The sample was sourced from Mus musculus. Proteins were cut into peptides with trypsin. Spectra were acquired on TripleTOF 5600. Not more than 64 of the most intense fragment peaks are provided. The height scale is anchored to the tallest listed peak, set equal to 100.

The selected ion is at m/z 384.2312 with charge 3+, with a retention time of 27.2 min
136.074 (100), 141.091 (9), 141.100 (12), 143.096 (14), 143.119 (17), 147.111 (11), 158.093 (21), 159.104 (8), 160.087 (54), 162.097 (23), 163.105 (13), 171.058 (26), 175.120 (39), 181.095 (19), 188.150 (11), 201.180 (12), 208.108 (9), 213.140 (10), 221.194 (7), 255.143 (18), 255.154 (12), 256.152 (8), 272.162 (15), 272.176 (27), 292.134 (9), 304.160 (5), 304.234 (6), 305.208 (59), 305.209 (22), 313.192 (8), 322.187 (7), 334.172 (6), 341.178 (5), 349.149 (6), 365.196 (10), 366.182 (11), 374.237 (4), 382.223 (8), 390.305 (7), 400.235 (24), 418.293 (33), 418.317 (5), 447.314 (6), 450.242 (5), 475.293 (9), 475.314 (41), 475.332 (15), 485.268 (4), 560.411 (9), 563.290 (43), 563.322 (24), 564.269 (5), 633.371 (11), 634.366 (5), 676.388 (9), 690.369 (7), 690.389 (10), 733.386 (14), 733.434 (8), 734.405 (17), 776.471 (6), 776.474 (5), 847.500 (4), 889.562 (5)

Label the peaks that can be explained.
- imm Y, 136.074
- y1-NH3, 158.093
- y1, 175.120
- y2-NH3, 255.143
- y2, 272.176
- y3-H2O, 382.223
- a1, 390.305
- y3, 400.235
- b1, 418.293
- a2, 447.314
- b2, 475.314
- a3, 560.411
- y4, 563.290
- y5, 676.388
- y6, 733.386

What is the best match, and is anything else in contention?
1) (itraq8)-LGLYQPR, 0.99

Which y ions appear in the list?
y1, y2, y3, y4, y5 and y6.

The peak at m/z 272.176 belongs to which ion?
The peak at m/z 272.176 is the ion y2, which here means the last 2 residues (PR), charge 1+.

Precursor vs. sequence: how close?
That is an error of -8.3 ppm, since the calculated m/z is 384.2344.